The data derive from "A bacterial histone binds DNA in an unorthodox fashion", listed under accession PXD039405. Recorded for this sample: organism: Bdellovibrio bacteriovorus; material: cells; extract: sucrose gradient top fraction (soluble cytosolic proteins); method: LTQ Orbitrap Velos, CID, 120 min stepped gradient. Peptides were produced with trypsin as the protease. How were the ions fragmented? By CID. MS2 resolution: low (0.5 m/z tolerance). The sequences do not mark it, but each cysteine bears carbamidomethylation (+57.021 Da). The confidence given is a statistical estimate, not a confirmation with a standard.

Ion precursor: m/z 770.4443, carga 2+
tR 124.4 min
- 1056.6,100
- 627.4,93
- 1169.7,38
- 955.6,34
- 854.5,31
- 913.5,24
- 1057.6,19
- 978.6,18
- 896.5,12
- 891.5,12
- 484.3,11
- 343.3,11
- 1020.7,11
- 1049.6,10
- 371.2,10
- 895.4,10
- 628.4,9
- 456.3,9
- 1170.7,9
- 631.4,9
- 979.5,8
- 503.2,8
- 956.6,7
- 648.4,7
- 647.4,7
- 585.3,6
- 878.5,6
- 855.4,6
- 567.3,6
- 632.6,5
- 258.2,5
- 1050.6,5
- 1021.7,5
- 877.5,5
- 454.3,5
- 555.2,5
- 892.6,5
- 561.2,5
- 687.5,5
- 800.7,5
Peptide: AEGLITTNLPELLR
Match probability: 0.99
PTMs: none
Calculated monoisotopic mass: 1538.8668 Da
Mass error: +4.7 ppm
Matched intensity: 76%
Bonds covered: 6 of 13
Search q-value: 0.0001
Source protein: GP-PDE domain-containing protein (B9G79_17395, A0A1Z3NCQ6)
Species: Bdellovibrio bacteriovorus
Ions assigned:
- 1056.6,100 y9
- 627.4,93 y5
- 1169.7,38 y10
- 955.6,34 y8
- 854.5,31 y7
- 913.5,24 b9
- 1057.6,19 y9 13C
- 978.6,18 ?
- 896.5,12 b9-NH3
- 891.5,12 ?
- 484.3,11 b5
- 343.3,11 a4
- 1020.7,11 ?
- 1049.6,10 ?
- 371.2,10 b4
- 895.4,10 b9-H2O
- 628.4,9 y5 13C
- 456.3,9 a5
- 1170.7,9 y10 13C
- 631.4,9 ?
- 979.5,8 ?
- 503.2,8 ?
- 956.6,7 y8 13C
- 648.4,7 ?
- 647.4,7 ?
- 585.3,6 b6
- 878.5,6 ?
- 855.4,6 y7 13C
- 567.3,6 b6-H2O
- 632.6,5 ?
- 258.2,5 b3
- 1050.6,5 ?
- 1021.7,5 ?
- 877.5,5 ?
- 454.3,5 ?
- 555.2,5 ?
- 892.6,5 ?
- 561.2,5 ?
- 687.5,5 ?
- 800.7,5 ?